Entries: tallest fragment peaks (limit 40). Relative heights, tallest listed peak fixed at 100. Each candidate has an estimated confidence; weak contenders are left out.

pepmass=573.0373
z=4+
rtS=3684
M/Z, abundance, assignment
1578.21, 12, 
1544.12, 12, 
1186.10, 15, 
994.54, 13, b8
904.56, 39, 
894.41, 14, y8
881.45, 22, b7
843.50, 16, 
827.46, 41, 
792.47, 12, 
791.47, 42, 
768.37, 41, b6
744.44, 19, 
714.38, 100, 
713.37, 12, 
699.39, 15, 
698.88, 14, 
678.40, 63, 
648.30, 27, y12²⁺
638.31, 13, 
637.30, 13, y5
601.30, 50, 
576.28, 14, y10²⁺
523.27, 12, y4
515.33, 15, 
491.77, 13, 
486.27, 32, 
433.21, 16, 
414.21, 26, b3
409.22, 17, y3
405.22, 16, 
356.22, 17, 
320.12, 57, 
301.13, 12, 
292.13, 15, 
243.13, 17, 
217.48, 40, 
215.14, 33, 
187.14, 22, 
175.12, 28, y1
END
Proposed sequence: LYHPEQIISGKEDAANNYAR
Certainty: very strong, 99%
Also possible: nothing close
Modified residues: none
Calculated monoisotopic mass: 2288.1186 Da
Error: +0.7 ppm
Backbone bonds with an ion: 10 of 19
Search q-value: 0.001
Source protein: Tubulin alpha chain (CAUS1442_LOCUS9479, A0A6T6GA52)
Protein positions: 6-25
Organism: Craspedostauros australis
Residues whose order the peaks leave open: L1-H3, P4-Q6, S9-G10, K11-E12, D13-A15, Y18-A19

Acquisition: Biological source: Craspedostauros australis. Urea/DTT frustule extract or anion-exchange purified FACs run on 6% SDS-PAGE, bands or gel pieces excised, in-gel trypsin digest; nanoLC C18 (30 or 90 min gradient) on Q Exactive HF, DDA. Experimental condition: material: frustule (cell wall) extract. Digest: trypsin. Recorded on Q Exactive HF.